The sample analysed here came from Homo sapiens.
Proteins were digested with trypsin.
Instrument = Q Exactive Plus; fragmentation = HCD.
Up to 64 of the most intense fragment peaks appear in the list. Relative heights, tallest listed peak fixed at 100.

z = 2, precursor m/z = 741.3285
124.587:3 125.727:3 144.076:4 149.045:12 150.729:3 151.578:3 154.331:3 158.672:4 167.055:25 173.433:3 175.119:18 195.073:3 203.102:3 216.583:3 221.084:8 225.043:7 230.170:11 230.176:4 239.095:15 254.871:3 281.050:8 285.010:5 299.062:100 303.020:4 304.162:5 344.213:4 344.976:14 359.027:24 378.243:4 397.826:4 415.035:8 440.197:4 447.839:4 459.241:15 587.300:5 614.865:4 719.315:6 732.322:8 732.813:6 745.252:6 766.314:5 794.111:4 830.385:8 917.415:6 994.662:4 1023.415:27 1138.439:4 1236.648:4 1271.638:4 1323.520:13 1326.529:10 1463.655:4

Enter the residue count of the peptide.
A total of 11 residues.

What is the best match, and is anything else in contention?
[TMT6plex]-NDGAENSC[Carbamidomethyl]TER
How sure: 99%
Close rivals: none

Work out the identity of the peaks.
175.119 (y1) | 230.170 (whole tag) | 304.162 (y2) | 344.213 (b1) | 459.241 (b2) | 587.300 (b4) | 732.322 (parent-H2O^2) | 732.813 (parent-NH3^2) | 766.314 (y6) | 830.385 (b6) | 917.415 (b7) | 1023.415 (y9) | 1138.439 (y10)